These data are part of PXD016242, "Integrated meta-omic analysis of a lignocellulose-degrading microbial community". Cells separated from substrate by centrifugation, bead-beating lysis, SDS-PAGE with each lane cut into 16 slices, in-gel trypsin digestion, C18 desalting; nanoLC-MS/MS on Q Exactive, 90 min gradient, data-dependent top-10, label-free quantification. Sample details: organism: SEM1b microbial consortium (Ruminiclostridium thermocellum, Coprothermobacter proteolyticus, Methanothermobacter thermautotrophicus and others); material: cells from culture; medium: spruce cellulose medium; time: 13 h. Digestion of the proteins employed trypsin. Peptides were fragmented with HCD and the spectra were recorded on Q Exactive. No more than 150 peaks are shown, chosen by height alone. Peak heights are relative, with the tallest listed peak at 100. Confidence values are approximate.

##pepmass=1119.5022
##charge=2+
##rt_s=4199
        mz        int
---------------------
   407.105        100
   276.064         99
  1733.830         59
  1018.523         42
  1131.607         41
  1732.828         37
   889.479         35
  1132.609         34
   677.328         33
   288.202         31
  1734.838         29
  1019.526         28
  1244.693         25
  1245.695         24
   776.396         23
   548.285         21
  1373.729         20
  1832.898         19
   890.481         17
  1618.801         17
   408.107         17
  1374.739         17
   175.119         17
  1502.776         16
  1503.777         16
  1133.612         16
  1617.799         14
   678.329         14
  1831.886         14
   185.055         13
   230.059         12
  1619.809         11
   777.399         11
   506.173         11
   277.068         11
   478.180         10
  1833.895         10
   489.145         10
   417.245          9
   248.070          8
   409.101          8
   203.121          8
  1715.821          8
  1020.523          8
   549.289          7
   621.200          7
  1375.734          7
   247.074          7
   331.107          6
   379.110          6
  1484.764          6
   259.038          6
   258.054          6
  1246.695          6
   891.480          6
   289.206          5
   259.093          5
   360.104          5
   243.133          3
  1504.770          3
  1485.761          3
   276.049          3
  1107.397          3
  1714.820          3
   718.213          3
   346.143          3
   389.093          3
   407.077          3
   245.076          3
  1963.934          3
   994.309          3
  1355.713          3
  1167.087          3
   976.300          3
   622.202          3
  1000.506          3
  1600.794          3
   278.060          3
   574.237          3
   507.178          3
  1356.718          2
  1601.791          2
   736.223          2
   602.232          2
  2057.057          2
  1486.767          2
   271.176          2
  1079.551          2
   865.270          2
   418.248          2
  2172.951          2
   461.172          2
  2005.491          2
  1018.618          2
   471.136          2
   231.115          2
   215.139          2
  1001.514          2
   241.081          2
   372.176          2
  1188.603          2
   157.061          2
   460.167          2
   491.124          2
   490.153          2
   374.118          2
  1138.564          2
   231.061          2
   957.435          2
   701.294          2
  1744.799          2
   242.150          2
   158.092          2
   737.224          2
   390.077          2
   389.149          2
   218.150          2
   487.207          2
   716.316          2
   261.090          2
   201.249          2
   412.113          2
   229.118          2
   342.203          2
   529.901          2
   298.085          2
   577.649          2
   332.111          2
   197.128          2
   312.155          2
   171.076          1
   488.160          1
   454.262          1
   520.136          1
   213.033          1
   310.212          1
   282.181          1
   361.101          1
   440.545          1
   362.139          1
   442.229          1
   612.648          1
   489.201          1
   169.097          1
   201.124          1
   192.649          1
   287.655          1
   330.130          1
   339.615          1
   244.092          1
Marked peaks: 175.119 y1 +R; 288.202 y2 +I; 417.245 y3 +E; 548.285 y4 +M; 677.328 y5 +E; 776.396 y6 +V; 889.479 y7 +L; 1018.523 y8 +E; 1131.607 y9 +L; 1244.693 y10 +L; 1373.729 y11 +E; 1502.776 y12 +E; 1617.799 y13 +D; 1732.828 y14 +D; 1831.886 y15 +V; 276.064 b2 +C[+57.0215]D; 407.105 b3 +M; 506.173 b4 +V; 621.200 b5 +D; 736.223 b6 +D; 865.270 b7 +E; 994.309 b8 +E; 1107.397 b9 +L; 158.092 y1-NH3; 271.176 y2-NH3; 1000.506 y8-H2O; 1355.713 y11-H2O; 1484.764 y12-H2O; 1714.820 y14-H2O; 258.054 b2-H2O; 389.093 b3-H2O; 488.160 b4-H2O; 718.213 b6-H2O; 976.300 b8-H2O; 248.070 a2; 379.110 a3; 478.180 a4; 201.124 int VE-CO; 203.121 int MV-CO; 215.139 int EL-CO; 229.118 int VE; 231.061 int DD; 231.115 int MV; 241.081 int EE-H2O; 243.133 int EL; 245.076 int DE; 247.074 int DM; 259.093 int EE; 261.090 int EM; 330.130 int VDD; 342.203 int ELV; 346.143 int DMV; 360.104 int DDE; 372.176 int EEL; 374.118 int DEE; 461.172 int DMVD; 489.145 int DDEE; 489.201 int VEME; 277.068 b2 13C; 289.206 y2 13C; 408.107 b3 13C; 418.248 y3 13C; 507.178 b4 13C; 549.289 y4 13C; 622.202 b5 13C; 678.329 y5 13C; 737.224 b6 13C; 777.399 y6 13C; 890.481 y7 13C; 891.480 y7 13C2; 1001.514 y8-H2O 13C; 1019.526 y8 13C; 1020.523 y8 13C2; 1132.609 y9 13C; 1133.612 y9 13C2; 1245.695 y10 13C; 1246.695 y10 13C2; 1356.718 y11-H2O 13C; 1374.739 y11 13C; 1375.734 y11 13C2; 1485.761 y12-H2O 13C; 1486.767 y12-H2O 13C2; 1503.777 y12 13C; 1504.770 y12 13C2; 1618.801 y13 13C; 1619.809 y13 13C2; 1733.830 y14 13C; 1734.838 y14 13C2; 1832.898 y15 13C; 1833.895 y15 13C2
Best candidate: C[+57.0215]DMVDDEELLELVEMEIR
Estimated probability: 0.99
PTMs: carbamidomethylation on C1
Precursor error: -0.1 ppm
Protein match: Elongation factor Tu (tuf, A3DJ00)
Observed mass: 2236.990 Da